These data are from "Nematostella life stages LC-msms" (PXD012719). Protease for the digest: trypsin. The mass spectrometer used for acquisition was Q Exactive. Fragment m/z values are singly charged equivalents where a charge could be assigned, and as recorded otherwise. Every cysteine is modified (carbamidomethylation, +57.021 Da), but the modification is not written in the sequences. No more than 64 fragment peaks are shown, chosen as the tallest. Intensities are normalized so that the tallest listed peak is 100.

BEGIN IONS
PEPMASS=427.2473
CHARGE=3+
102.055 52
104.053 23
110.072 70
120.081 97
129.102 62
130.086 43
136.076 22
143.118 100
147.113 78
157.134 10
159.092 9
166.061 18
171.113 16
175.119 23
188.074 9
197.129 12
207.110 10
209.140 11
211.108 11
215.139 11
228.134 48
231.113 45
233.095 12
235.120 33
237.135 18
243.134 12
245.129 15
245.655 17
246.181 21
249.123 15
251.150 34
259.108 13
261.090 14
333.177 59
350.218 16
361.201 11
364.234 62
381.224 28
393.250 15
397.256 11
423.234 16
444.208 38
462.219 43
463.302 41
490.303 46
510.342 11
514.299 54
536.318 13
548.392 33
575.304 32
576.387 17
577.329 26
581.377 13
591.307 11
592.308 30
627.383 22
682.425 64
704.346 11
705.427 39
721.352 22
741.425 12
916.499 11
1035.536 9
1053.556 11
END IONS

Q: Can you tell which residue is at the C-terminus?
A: Residue: lysine (K).

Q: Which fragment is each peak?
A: 102.055 = imm E, 110.072 = imm H, 129.102 = y1-H2O, 130.086 = y1-NH3, 147.113 = y1, 333.177 = y3, 350.218 = int. IHV, 364.234 = b3, 444.208 = y4-H2O, 462.219 = y4, 463.302 = b4, 548.392 = a5, 575.304 = y5, 576.387 = b5, 704.346 = y6, 705.427 = b6, 916.499 = y8, 1053.556 = y9

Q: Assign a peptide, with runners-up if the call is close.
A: LIHVLELEGEK
Est. probability: 99%

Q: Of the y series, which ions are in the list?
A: y1, y3, y4, y5, y6, y8 and y9.

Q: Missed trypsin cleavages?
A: There are none.